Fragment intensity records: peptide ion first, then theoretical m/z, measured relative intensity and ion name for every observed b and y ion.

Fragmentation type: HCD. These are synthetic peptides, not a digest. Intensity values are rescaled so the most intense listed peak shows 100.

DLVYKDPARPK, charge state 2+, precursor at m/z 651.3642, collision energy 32
147.113|4 = y1;
229.118|63 = b2;
244.166|6 = y2;
328.187|33 = b3;
400.267|2 = y3;
406.243|7 = y7(2+);
471.304|1 = y4;
487.775|18 = y8(2+);
491.250|3 = b4;
529.785|3 = b9(2+);
537.309|12 = y9(2+);
568.357|100 = y5;
593.851|5 = y10(2+);
619.345|2 = b5;
683.383|34 = y6;
734.372|15 = b6;
811.478|23 = y7;
974.542|29 = y8;
1058.563|3 = b9;
1073.610|4 = y9

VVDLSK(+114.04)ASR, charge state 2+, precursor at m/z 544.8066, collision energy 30
175.119|4 = y1;
199.144|26 = b2;
262.151|5 = y2;
314.171|25 = b3;
331.683|3 = y5(2+);
333.188|8 = y3;
388.225|5 = y6(2+);
427.255|2 = b4;
445.738|9 = y7(2+);
495.272|12 = y8(2+);
514.287|1 = b5;
575.326|10 = y4;
662.358|38 = y5;
775.442|19 = y6;
890.469|100 = y7;
989.537|8 = y8

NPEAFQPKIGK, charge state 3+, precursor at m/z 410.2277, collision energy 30
147.113|9 = y1;
204.134|21 = y2;
212.103|6 = b2;
271.687|14 = y5(2+);
317.218|28 = y3;
335.716|2 = y6(2+);
341.146|3 = b3;
409.250|12 = y7(2+);
412.183|2 = b4;
444.769|9 = y8(2+);
509.290|8 = y9(2+);
542.366|100 = y5;
557.816|2 = y10(2+);
670.425|6 = y6;
817.493|8 = y7;
888.530|5 = y8

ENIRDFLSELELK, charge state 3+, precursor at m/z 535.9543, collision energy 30
147.113|8 = y1;
244.093|3 = b2;
260.197|21 = y2;
359.703|4 = y6(2+);
388.190|3 = b6(2+);
389.239|7 = y3;
502.324|27 = y4;
625.343|7 = y10(2+);
628.305|8 = b5;
631.366|18 = y5;
681.885|12 = y11(2+);
718.398|100 = y6;
730.375|3 = b12(2+);
738.906|8 = y12(2+);
775.373|32 = b6;
831.482|12 = y7;
888.457|8 = b7;
975.489|2 = b8;
1104.532|2 = b9